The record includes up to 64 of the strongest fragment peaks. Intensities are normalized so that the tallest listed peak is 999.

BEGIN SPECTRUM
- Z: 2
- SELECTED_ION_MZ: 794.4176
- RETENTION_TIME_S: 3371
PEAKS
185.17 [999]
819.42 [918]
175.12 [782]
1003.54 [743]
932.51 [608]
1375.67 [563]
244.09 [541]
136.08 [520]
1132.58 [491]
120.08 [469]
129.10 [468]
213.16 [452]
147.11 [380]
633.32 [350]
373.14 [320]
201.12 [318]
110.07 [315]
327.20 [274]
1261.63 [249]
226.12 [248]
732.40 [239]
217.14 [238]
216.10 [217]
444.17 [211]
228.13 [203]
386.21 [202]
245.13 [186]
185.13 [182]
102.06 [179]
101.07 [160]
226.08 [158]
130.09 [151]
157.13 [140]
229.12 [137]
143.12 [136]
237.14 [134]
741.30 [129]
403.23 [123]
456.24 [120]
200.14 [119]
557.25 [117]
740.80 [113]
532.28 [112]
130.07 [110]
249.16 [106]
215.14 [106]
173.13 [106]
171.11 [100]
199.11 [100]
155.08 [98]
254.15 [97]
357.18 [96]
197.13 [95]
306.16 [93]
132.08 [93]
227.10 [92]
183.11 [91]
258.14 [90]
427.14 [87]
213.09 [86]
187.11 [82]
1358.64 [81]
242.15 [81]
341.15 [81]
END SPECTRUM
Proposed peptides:
1) VINEEALSVTELDR | secure
Mods: none | Mass error: +3.4 ppm | Intensity explained: 63% | Cleavages seen: 10 of 13 | Protein: Programmed cell death 6-interacting protein (PDCD6IP, Q8WUM4) | Residues whose order the peaks leave open: V1-I2, S8-V9, L12-D13
Fragment assignments:
175.12  y1
403.23  y3
532.28  y4
633.32  y5
819.42  y7
932.51  y8
1003.54  y9
1132.58  y10
1261.63  y11
1375.67  y12
213.16  b2
327.20  b3
456.24  b4
386.21  y3-NH3
1358.64  y12-NH3
185.17  a2
157.13  AL-CO internal
173.13  LS-CO internal
183.11  LS-H2O internal
185.13  AL internal
187.11  SV internal
200.14  IN-CO internal
201.12  LS internal
216.10  NE-CO internal
226.08  NE-H2O internal
228.13  IN internal
229.12  LD internal
244.09  NE internal
357.18  INE internal
373.14  NEE internal
102.06  E immonium

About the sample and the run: The analysed material came from Homo sapiens. Sample conditions: material: liver tissue; method: LC-MS/MS, Q Exactive HF. The fragmentation method was HCD.